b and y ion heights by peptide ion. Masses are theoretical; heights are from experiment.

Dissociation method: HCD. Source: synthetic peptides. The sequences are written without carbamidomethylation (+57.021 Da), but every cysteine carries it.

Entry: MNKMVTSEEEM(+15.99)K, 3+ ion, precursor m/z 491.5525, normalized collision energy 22
BEGIN PEAKS
Masse 147.113 Int. 86 (y1+)
Masse 246.091 Int. 52 (b2+)
Masse 294.148 Int. 51 (y2+)
Masse 353.175 Int. 109 (b6++)
Masse 374.186 Int. 48 (b3+)
Masse 384.658 Int. 205 (y6++)
Masse 396.691 Int. 87 (b7++)
Masse 423.191 Int. 88 (y3+)
Masse 435.181 Int. 155 (y7++)
Masse 505.226 Int. 97 (b4+)
Masse 552.233 Int. 206 (y4+)
Masse 604.295 Int. 141 (b5+)
Masse 614.283 Int. 251 (y10++)
Masse 671.305 Int. 1000 (y11++)
Masse 681.276 Int. 243 (y5+)
Masse 705.342 Int. 105 (b6+)
Masse 768.308 Int. 444 (y6+)
Masse 869.356 Int. 150 (y7+)
END PEAKS

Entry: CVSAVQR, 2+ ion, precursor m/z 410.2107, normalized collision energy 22
BEGIN PEAKS
Masse 175.119 Int. 60 (y1+)
Masse 260.106 Int. 259 (b2+)
Masse 280.661 Int. 11 (y5++)
Masse 303.178 Int. 61 (y2+)
Masse 347.138 Int. 66 (b3+)
Masse 402.246 Int. 104 (y3+)
Masse 473.283 Int. 143 (y4+)
Masse 560.315 Int. 1000 (y5+)
Masse 659.383 Int. 54 (y6+)
END PEAKS

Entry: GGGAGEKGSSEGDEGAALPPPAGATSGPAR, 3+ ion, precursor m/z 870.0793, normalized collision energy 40
BEGIN PEAKS
Masse 115.050 Int. 11 (b2+)
Masse 172.072 Int. 75 (b3+)
Masse 175.119 Int. 61 (y1+)
Masse 243.109 Int. 67 (b4+)
Masse 300.130 Int. 23 (b5+)
Masse 343.209 Int. 25 (y3+)
Masse 394.206 Int. 27 (y9++)
Masse 400.230 Int. 51 (y4+)
Masse 429.173 Int. 49 (b6+)
Masse 442.733 Int. 201 (y10++)
Masse 487.262 Int. 58 (y5+)
Masse 491.259 Int. 648 (y11++)
Masse 539.786 Int. 169 (y12++)
Masse 545.226 Int. 60 (b13++)
Masse 557.268 Int. 46 (b7+)
Masse 588.310 Int. 68 (y6+)
Masse 609.747 Int. 21 (b14++)
Masse 614.289 Int. 50 (b8+)
Masse 638.258 Int. 46 (b15++)
Masse 659.347 Int. 32 (y7+)
Masse 673.776 Int. 14 (b16++)
Masse 701.321 Int. 45 (b9+)
Masse 716.369 Int. 161 (y8+)
Masse 787.406 Int. 159 (y9+)
Masse 884.458 Int. 438 (y10+)
Masse 917.396 Int. 55 (b11+)
Masse 974.417 Int. 30 (b12+)
Masse 981.511 Int. 277 (y11+)
Masse 1078.564 Int. 1000 (y12+)
Masse 1089.444 Int. 74 (b13+)
Masse 1191.648 Int. 31 (y13+)
Masse 1218.487 Int. 12 (b14+)
Masse 1262.685 Int. 18 (y14+)
Masse 1275.508 Int. 13 (b15+)
Masse 1346.546 Int. 15 (b16+)
Masse 1417.583 Int. 27 (b17+)
END PEAKS

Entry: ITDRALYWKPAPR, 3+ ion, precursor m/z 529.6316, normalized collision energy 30
BEGIN PEAKS
Masse 175.119 Int. 40 (y1+)
Masse 215.139 Int. 17 (b2+)
Masse 220.634 Int. 84 (y4++)
Masse 272.172 Int. 29 (y2+)
Masse 284.682 Int. 40 (y5++)
Masse 343.209 Int. 21 (y3+)
Masse 377.722 Int. 12 (y6++)
Masse 417.229 Int. 6 (b7++)
Masse 440.262 Int. 1000 (y4+)
Masse 459.253 Int. 6 (y7++)
Masse 486.267 Int. 18 (b4+)
Masse 510.269 Int. 17 (b8++)
Masse 557.304 Int. 21 (b5+)
Masse 568.357 Int. 87 (y5+)
Masse 574.317 Int. 6 (b9++)
Masse 622.843 Int. 12 (b10++)
Masse 670.388 Int. 90 (b6+)
Masse 686.878 Int. 21 (y11++)
Masse 737.402 Int. 84 (y12++)
Masse 754.436 Int. 39 (y6+)
Masse 833.452 Int. 251 (b7+)
Masse 917.499 Int. 7 (y7+)
Masse 1019.531 Int. 254 (b8+)
Masse 1147.626 Int. 37 (b9+)
END PEAKS

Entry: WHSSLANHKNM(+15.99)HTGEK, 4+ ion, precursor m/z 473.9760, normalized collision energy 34
BEGIN PEAKS
Masse 147.113 Int. 468 (y1+)
Masse 276.155 Int. 57 (y2+)
Masse 286.145 Int. 57 (y5++)
Masse 324.146 Int. 1000 (b2+)
Masse 333.177 Int. 367 (y3+)
Masse 366.510 Int. 102 (y9+++)
Masse 416.685 Int. 52 (y7++)
Masse 428.203 Int. 72 (y11+++)
Masse 434.225 Int. 599 (y4+)
Masse 465.898 Int. 99 (y12+++)
Masse 480.732 Int. 145 (y8++)
Masse 498.210 Int. 121 (b4+)
Masse 520.909 Int. 119 (b13+++)
Masse 523.919 Int. 54 (y14+++)
Masse 549.261 Int. 275 (y9++)
Masse 569.606 Int. 138 (y15+++)
Masse 571.283 Int. 221 (y5+)
Masse 606.283 Int. 204 (y10++)
Masse 611.294 Int. 138 (b5+)
Masse 641.802 Int. 246 (y11++)
Masse 682.331 Int. 86 (b6+)
Masse 698.344 Int. 146 (y12++)
Masse 741.860 Int. 131 (y13++)
Masse 785.376 Int. 82 (y14++)
Masse 832.362 Int. 187 (y7+)
Masse 960.457 Int. 59 (y8+)
END PEAKS

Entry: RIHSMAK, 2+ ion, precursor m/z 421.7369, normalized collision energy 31
BEGIN PEAKS
Masse 147.113 Int. 1000 (y1+)
Masse 218.150 Int. 605 (y2+)
Masse 247.645 Int. 669 (b4++)
Masse 270.192 Int. 68 (b2+)
Masse 287.144 Int. 27 (y5++)
Masse 313.166 Int. 230 (b5++)
Masse 348.684 Int. 156 (b6++)
Masse 349.190 Int. 170 (y3+)
Masse 407.251 Int. 301 (b3+)
Masse 436.222 Int. 113 (y4+)
Masse 494.283 Int. 586 (b4+)
Masse 573.281 Int. 59 (y5+)
Masse 625.324 Int. 608 (b5+)
Masse 686.365 Int. 28 (y6+)
Masse 696.361 Int. 558 (b6+)
END PEAKS

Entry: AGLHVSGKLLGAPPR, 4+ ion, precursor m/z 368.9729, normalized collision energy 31
BEGIN PEAKS
Masse 129.066 Int. 25 (b2+)
Masse 175.119 Int. 329 (y1+)
Masse 185.116 Int. 77 (y3++)
Masse 242.150 Int. 9 (b3+)
Masse 272.172 Int. 163 (y2+)
Masse 305.687 Int. 11 (y6++)
Masse 369.224 Int. 1000 (y3+)
Masse 375.716 Int. 12 (b8++)
Masse 379.209 Int. 41 (b4+)
Masse 411.247 Int. 70 (y12+++)
Masse 432.259 Int. 18 (b9++)
Masse 440.262 Int. 82 (y4+)
Masse 454.787 Int. 8 (y9++)
Masse 467.949 Int. 13 (y14+++)
Masse 478.277 Int. 46 (b5+)
Masse 497.283 Int. 579 (y5+)
Masse 517.311 Int. 12 (b11++)
Masse 547.838 Int. 37 (y11++)
Masse 565.309 Int. 13 (b6+)
Masse 610.367 Int. 246 (y6+)
Masse 616.367 Int. 19 (y12++)
Masse 701.420 Int. 18 (y14++)
Masse 723.451 Int. 72 (y7+)
Masse 995.600 Int. 14 (y10+)
END PEAKS

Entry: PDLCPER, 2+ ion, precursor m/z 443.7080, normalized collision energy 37
BEGIN PEAKS
Masse 175.119 Int. 652 (y1+)
Masse 213.087 Int. 837 (b2+)
Masse 281.126 Int. 6 (y4++)
Masse 304.162 Int. 38 (y2+)
Masse 326.171 Int. 127 (b3+)
Masse 401.214 Int. 610 (y3+)
Masse 486.202 Int. 27 (b4+)
Masse 561.245 Int. 471 (y4+)
Masse 674.329 Int. 920 (y5+)
Masse 789.356 Int. 1000 (y6+)
END PEAKS

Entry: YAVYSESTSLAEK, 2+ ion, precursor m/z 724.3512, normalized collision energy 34
BEGIN PEAKS
Masse 147.113 Int. 201 (y1+)
Masse 235.108 Int. 1000 (b2+)
Masse 276.155 Int. 62 (y2+)
Masse 334.176 Int. 204 (b3+)
Masse 347.193 Int. 191 (y3+)
Masse 547.309 Int. 104 (y5+)
Masse 735.388 Int. 211 (y7+)
Masse 864.431 Int. 156 (y8+)
Masse 951.463 Int. 466 (y9+)
Masse 1114.526 Int. 319 (y10+)
Masse 1213.595 Int. 108 (y11+)
END PEAKS

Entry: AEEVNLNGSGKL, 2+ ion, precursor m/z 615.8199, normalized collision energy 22
BEGIN PEAKS
Masse 132.102 Int. 85 (y1+)
Masse 201.087 Int. 818 (b2+)
Masse 260.197 Int. 45 (y2+)
Masse 317.218 Int. 128 (y3+)
Masse 330.130 Int. 665 (b3+)
Masse 401.725 Int. 22 (y8++)
Masse 404.250 Int. 85 (y4+)
Masse 429.198 Int. 357 (b4+)
Masse 461.272 Int. 265 (y5+)
Masse 515.780 Int. 282 (y10++)
Masse 543.241 Int. 154 (b5+)
Masse 550.273 Int. 179 (b11++)
Masse 575.315 Int. 455 (y6+)
Masse 580.301 Int. 120 (y11++)
Masse 656.325 Int. 278 (b6+)
Masse 688.399 Int. 276 (y7+)
Masse 770.368 Int. 127 (b7+)
Masse 802.442 Int. 1000 (y8+)
Masse 827.389 Int. 35 (b8+)
Masse 901.510 Int. 569 (y9+)
Masse 914.421 Int. 67 (b9+)
Masse 971.443 Int. 40 (b10+)
Masse 1030.553 Int. 830 (y10+)
Masse 1099.538 Int. 49 (b11+)
END PEAKS

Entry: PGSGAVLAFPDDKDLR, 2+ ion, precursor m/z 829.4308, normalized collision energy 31
BEGIN PEAKS
Masse 155.081 Int. 104 (b2+)
Masse 175.119 Int. 124 (y1+)
Masse 242.114 Int. 163 (b3+)
Masse 288.203 Int. 1000 (y2+)
Masse 299.135 Int. 131 (b4+)
Masse 370.172 Int. 689 (b5+)
Masse 403.230 Int. 58 (y3+)
Masse 469.241 Int. 515 (b6+)
Masse 503.254 Int. 9 (y8++)
Masse 531.325 Int. 274 (y4+)
Masse 582.325 Int. 236 (b7+)
Masse 595.314 Int. 17 (y10++)
Masse 644.848 Int. 11 (y11++)
Masse 646.352 Int. 244 (y5+)
Masse 653.362 Int. 213 (b8+)
Masse 680.367 Int. 6 (y12++)
Masse 708.878 Int. 10 (y13++)
Masse 752.394 Int. 20 (y14++)
Masse 761.379 Int. 36 (y6+)
Masse 780.904 Int. 30 (y15++)
Masse 800.430 Int. 106 (b9+)
Masse 858.432 Int. 737 (y7+)
Masse 1005.500 Int. 510 (y8+)
Masse 1012.510 Int. 29 (b11+)
Masse 1076.537 Int. 690 (y9+)
Masse 1127.537 Int. 11 (b12+)
Masse 1189.621 Int. 605 (y10+)
Masse 1288.690 Int. 233 (y11+)
Masse 1359.727 Int. 43 (y12+)
Masse 1370.659 Int. 75 (b14+)
Masse 1416.748 Int. 33 (y13+)
Masse 1503.780 Int. 24 (y14+)
Masse 1560.802 Int. 41 (y15+)
END PEAKS

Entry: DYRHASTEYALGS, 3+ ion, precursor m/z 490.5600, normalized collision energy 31
BEGIN PEAKS
Masse 106.050 Int. 450 (y1+)
Masse 163.071 Int. 370 (y2+)
Masse 276.155 Int. 34 (y3+)
Masse 286.632 Int. 13 (b4++)
Masse 322.151 Int. 23 (b5++)
Masse 365.667 Int. 48 (b6++)
Masse 416.191 Int. 71 (b7++)
Masse 435.199 Int. 25 (b3+)
Masse 480.712 Int. 1000 (b8++)
Masse 562.244 Int. 908 (b9++)
Masse 572.258 Int. 52 (b4+)
Masse 597.762 Int. 551 (b10++)
Masse 643.295 Int. 71 (b5+)
Masse 654.304 Int. 19 (b11++)
Masse 730.327 Int. 40 (b6+)
Masse 831.374 Int. 17 (b7+)
Masse 960.417 Int. 217 (b8+)
Masse 1123.480 Int. 41 (b9+)
Masse 1194.517 Int. 107 (b10+)
END PEAKS

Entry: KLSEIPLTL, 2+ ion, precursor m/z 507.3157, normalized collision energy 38
BEGIN PEAKS
Masse 132.102 Int. 588 (y1+)
Masse 233.150 Int. 855 (y2+)
Masse 242.186 Int. 95 (b2+)
Masse 329.218 Int. 45 (b3+)
Masse 334.703 Int. 24 (b6++)
Masse 346.234 Int. 23 (y3+)
Masse 443.286 Int. 76 (y4+)
Masse 458.261 Int. 194 (b4+)
Masse 571.345 Int. 1000 (b5+)
Masse 668.398 Int. 242 (b6+)
Masse 781.482 Int. 306 (b7+)
Masse 882.529 Int. 39 (b8+)
END PEAKS